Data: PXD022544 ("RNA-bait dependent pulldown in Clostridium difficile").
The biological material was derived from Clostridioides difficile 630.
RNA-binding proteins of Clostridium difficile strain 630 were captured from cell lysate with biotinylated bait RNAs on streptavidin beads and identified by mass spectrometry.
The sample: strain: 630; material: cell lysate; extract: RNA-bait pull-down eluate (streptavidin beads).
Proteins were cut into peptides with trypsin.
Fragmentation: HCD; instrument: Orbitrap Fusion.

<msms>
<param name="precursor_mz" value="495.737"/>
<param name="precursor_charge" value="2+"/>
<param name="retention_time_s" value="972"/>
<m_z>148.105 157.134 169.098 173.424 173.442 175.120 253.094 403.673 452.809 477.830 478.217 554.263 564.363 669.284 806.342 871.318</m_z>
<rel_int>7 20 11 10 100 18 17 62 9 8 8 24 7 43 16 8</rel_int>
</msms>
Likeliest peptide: AIHDYSER
Match confidence: very high
Mods: none; Protein match: Transcriptional regulator, sigma-54-dependent (prdR, Q17ZY8); Protein's organism: Clostridioides difficile; Stretches of unproven order: A1-I2, Y5-E7
Ions assigned:
* 403.673 = y6^2+
* 669.284 = y5
* 554.263 = y4
* 157.134 = a2
* 175.120 = y1
* 253.094 = int HD
* 806.342 = y6